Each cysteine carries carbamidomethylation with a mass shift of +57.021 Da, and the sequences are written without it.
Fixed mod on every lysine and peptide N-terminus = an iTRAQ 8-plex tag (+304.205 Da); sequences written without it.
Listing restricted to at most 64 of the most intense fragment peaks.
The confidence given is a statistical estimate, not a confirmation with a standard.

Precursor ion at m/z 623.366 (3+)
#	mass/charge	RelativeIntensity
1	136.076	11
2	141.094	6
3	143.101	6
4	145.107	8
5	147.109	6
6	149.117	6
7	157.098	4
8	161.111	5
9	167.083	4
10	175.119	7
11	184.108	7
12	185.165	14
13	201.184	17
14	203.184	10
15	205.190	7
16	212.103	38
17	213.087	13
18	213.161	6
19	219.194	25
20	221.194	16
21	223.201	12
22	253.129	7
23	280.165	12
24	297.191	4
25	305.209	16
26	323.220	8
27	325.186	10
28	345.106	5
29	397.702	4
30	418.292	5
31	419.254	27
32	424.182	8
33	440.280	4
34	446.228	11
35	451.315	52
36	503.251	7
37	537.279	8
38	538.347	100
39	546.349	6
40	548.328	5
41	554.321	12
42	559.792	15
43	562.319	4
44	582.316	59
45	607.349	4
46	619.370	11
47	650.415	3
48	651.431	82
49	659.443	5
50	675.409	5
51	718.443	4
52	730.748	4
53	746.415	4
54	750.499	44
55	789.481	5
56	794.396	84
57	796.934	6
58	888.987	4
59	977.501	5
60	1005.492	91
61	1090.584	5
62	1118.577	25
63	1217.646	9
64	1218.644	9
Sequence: NYPDPNIVISK - secure
Elemental formula: C71[13C]14H138N20[15N]2O24; Bonds covered: 8 of 10; Species: Phaeodactylum tricornutum; Measured neutral mass: 1867.076 Da; Order not shown by the fragments: P3-D4, P5-N6
Assignments: y1 (451.315), y2 (538.347), y3 (651.431), y4 (750.499), b1 (419.254), b2 (582.316), b4 (794.396), b6 (1005.492), b7 (1118.577), b8 (1217.646), a2 (554.321), a6 (977.501), a7 (1090.584), PN-CO internal (184.108), IV-CO internal (185.165), PN internal (212.103), PD internal (213.087), IV internal (213.161), PNI internal (325.186), PDPN internal (424.182), imm(Y) (136.076), whole tag (305.209), b8 iso1 (1218.644)

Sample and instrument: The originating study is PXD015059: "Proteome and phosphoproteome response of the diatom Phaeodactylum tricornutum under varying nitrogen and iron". This sample is of Phaeodactylum tricornutum origin. Conditions of this sample: material: cells. Proteolysis was carried out with trypsin. Spectra from LTQ Orbitrap Velos.